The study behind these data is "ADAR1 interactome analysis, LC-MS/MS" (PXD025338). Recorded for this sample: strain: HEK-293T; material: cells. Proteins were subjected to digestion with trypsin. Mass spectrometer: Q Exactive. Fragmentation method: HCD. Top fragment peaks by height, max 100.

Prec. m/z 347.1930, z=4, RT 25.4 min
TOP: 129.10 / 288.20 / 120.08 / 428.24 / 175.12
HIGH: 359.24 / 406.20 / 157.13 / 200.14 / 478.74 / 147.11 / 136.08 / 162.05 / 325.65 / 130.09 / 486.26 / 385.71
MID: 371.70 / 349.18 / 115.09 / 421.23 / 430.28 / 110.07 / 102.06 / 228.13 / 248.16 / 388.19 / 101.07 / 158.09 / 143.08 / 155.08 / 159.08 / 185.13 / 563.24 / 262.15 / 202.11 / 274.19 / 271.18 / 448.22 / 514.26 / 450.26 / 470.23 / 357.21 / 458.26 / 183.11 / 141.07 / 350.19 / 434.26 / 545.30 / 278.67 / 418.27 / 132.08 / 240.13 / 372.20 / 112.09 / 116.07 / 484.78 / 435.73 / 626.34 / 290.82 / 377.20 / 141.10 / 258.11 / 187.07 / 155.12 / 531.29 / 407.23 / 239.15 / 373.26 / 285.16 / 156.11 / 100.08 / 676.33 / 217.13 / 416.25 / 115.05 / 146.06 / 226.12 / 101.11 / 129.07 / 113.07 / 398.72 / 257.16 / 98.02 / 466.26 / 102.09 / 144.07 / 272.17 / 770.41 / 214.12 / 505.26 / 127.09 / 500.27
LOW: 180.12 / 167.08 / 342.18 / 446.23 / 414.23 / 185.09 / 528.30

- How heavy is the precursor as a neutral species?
  A neutral mass of 1384.743 Da follows from (m/z − 1.00728) × 4.

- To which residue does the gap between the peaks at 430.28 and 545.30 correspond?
  The two peaks differ by 115.02; this matches aspartate (D), residue mass 115.03.

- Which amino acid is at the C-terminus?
  That is arginine (R).

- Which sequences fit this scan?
  1) KQGKQEAADAALR 99%

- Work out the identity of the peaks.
  101.07 [immonium Q], 101.11 [a1], 102.06 [immonium E], 112.09 [immonium R-NH3], 120.08 [b2-H2O 2+], 158.09 [y1-NH3], 175.12 [y1], 180.12 [y3 2+], 239.15 [b2-H2O], 240.13 [b2-NH3], 257.16 [b2], 258.11 [internal-AAD], 271.18 [y2-NH3], 288.20 [y2], 350.19 [b6 2+], 359.24 [y3], 385.71 [b7 2+], 421.23 [b8 2+], 430.28 [y4], 470.23 [b9-NH3 2+], 478.74 [b9 2+], 505.26 [b10-H2O 2+], 514.26 [b10 2+], 545.30 [y5], 770.41 [b7]

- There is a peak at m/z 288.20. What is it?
  The ion at m/z 288.20 is y2, corresponding to the last 2 residues (LR), charge 1+.

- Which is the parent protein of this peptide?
  Double-stranded RNA-specific adenosine deaminase (ADAR, P55265), residues 778 to 790.

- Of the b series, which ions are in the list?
  b2, b6, b7, b8, b9 and b10.